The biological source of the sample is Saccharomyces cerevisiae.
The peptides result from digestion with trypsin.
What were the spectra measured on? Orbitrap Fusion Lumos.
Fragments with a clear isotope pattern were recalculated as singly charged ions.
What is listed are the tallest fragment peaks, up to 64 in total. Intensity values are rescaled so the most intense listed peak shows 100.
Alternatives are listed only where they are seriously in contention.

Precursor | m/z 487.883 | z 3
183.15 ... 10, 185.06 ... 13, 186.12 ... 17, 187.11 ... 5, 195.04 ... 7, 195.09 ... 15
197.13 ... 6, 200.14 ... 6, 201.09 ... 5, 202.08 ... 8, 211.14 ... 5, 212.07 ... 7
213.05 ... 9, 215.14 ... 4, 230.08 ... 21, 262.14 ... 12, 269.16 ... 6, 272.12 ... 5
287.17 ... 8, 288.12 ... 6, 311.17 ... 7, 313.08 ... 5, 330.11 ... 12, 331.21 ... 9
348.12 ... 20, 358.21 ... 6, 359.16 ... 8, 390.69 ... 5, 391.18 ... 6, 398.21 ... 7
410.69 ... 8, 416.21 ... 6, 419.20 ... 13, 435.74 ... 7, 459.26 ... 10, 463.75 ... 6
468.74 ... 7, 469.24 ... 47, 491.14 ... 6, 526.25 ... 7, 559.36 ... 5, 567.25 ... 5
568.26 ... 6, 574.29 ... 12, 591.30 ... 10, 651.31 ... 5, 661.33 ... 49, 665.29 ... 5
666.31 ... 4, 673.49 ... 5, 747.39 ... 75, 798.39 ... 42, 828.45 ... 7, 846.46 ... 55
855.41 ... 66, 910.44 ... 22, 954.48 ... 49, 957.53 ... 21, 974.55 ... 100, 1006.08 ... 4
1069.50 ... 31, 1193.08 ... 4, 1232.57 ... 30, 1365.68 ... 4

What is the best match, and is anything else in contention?
DNYDVGHSNEGVR (very high)

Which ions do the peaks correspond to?
m/z 202.08: a2
m/z 212.07: b2-H2O
m/z 213.05: b2-NH3
m/z 230.08: b2
m/z 272.12: internal DVG
m/z 331.21: y3
m/z 390.69: y7-H2O 2+
m/z 391.18: y7-NH3 2+
m/z 419.20: y8-H2O 2+
m/z 468.74: y9-H2O 2+
m/z 491.14: b4-NH3
m/z 526.25: y10-H2O 2+
m/z 574.29: y5
m/z 661.33: y6
m/z 665.29: y12-NH3 2+
m/z 798.39: y7
m/z 855.41: y8
m/z 954.48: y9
m/z 1069.50: y10
m/z 1232.57: y11

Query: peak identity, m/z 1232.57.
The ion y11 gives the peak at m/z 1232.57; it corresponds to the last 11 residues (YDVGHSNEGVR), charge 1+.

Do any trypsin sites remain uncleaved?
Missed sites: 0.

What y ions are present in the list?
y3, y5, y6, y7, y8, y9, y10 and y11.